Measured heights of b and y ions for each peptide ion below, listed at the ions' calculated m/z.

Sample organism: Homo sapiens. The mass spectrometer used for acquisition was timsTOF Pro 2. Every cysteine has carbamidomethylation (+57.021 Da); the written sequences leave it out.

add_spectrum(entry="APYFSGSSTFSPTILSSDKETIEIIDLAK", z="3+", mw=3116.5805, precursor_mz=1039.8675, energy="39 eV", peakList=[(479.229, 35.2, "b4"), (566.261, 66.2, "b5"), (797.346, 74.7, "b8"), (993.554, 81.7, "y18++"), (1052.000, 59.1, "b20++"), (1102.523, 32.4, "b21++"), (1161.128, 47.9, "y21++"), (1248.160, 56.3, "y23++"), (1276.671, 32.4, "y24++"), (1450.726, 100.0, "b27++")])

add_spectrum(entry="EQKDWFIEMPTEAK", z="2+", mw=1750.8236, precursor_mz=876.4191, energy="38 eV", peakList=[(258.108, 53.6, "b2"), (347.193, 73.8, "y3"), (386.203, 83.3, "b3"), (448.240, 67.9, "y4"), (501.230, 66.7, "b4"), (545.293, 100.0, "y5"), (676.333, 50.0, "y6"), (687.310, 45.2, "b5"), (805.376, 54.8, "y7"), (834.378, 94.0, "b6"), (918.460, 46.4, "y8"), (947.462, 78.6, "b7"), (1065.529, 47.6, "y9"), (1076.505, 47.6, "b8"), (1251.608, 42.8, "y10"), (1366.635, 60.7, "y11")])

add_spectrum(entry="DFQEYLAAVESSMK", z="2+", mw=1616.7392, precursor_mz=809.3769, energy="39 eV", peakList=[(263.103, 44.7, "b2"), (278.153, 38.7, "y2"), (365.185, 30.0, "y3"), (391.161, 48.0, "b3"), (452.217, 100.0, "y4"), (520.204, 32.0, "b4"), (581.260, 44.7, "y5"), (680.328, 36.0, "y6"), (683.267, 32.7, "b5"), (751.365, 40.0, "y7"), (796.351, 24.0, "b6"), (822.403, 76.7, "y8"), (867.388, 47.3, "b7"), (935.487, 6.7, "y9"), (938.425, 16.7, "b8"), (1037.494, 37.3, "b9"), (1098.550, 46.7, "y10"), (1227.593, 7.3, "y11"), (1355.651, 22.7, "y12")])

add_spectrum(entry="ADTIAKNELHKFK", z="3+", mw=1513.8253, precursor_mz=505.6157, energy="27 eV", peakList=[(288.119, 16.0, "b3"), (294.181, 43.8, "y2"), (401.203, 35.4, "b4"), (422.276, 33.3, "y3"), (472.240, 48.6, "b5"), (522.303, 46.5, "y8++"), (557.822, 100.0, "y9++"), (559.335, 43.1, "y4"), (614.364, 63.9, "y10++"), (664.888, 69.4, "y11++"), (672.419, 18.8, "y5"), (714.378, 38.9, "b7"), (722.401, 45.8, "y12++"), (843.421, 9.0, "b8"), (915.505, 45.8, "y7"), (1043.600, 6.9, "y8"), (1114.637, 26.4, "y9")])

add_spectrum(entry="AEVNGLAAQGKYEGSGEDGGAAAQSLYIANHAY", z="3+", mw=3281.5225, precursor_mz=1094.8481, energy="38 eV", peakList=[(414.198, 51.1, "b4"), (504.220, 88.3, "y4"), (575.257, 67.0, "y5"), (584.304, 48.9, "b6"), (688.341, 63.8, "y6"), (726.378, 57.5, "b8"), (811.384, 100.0, "y16++"), (831.392, 47.9, "b17++"), (851.405, 33.0, "y7"), (854.437, 87.3, "b9"), (875.905, 43.6, "y17++"), (888.905, 95.8, "b18++"), (945.927, 47.9, "b20++"), (976.443, 62.7, "y20++"), (981.445, 88.3, "b21++"), (1051.521, 11.7, "y9"), (1052.483, 28.7, "b23++"), (1116.512, 48.9, "b24++"), (1160.028, 81.9, "b25++"), (1179.579, 36.2, "y10"), (1215.054, 74.5, "y24++"), (1250.616, 53.2, "y11"), (1331.659, 29.8, "b13"), (1350.120, 70.2, "y27++"), (1354.644, 80.9, "b28++"), (1435.173, 59.6, "y29++"), (1621.760, 24.5, "y16")])

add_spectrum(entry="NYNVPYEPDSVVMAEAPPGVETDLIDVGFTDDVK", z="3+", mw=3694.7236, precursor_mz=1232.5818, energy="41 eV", peakList=[(392.156, 69.7, "b3"), (476.235, 74.9, "y4"), (491.225, 86.8, "b4"), (577.283, 35.5, "y5"), (751.341, 34.2, "b6"), (781.373, 100.0, "y7"), (880.384, 69.7, "b7"), (880.441, 72.3, "y8"), (958.978, 32.9, "y18++"), (994.497, 86.8, "y19++"), (995.468, 51.3, "y9"), (1092.463, 35.5, "b9"), (1094.536, 47.4, "y21++"), (1108.552, 28.9, "y10"), (1408.681, 47.4, "y27++"), (1473.202, 60.5, "y28++"), (1566.753, 64.5, "y14"), (1603.260, 88.1, "y30++")])

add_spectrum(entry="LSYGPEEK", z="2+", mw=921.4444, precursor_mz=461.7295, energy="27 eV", peakList=[(276.155, 5.7, "y2"), (405.198, 13.9, "y3"), (421.208, 17.8, "b4"), (502.251, 47.9, "y4"), (559.272, 59.5, "y5"), (647.304, 8.8, "b6"), (722.336, 92.5, "y6"), (809.368, 100.0, "y7")])

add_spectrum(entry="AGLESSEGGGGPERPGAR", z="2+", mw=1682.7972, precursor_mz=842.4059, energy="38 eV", peakList=[(242.150, 55.7, "b3"), (556.331, 47.7, "y5"), (674.299, 100.0, "b7"), (999.438, 46.6, "b12"), (1128.480, 14.8, "b13"), (1139.555, 38.6, "y12"), (1313.619, 50.0, "y14")])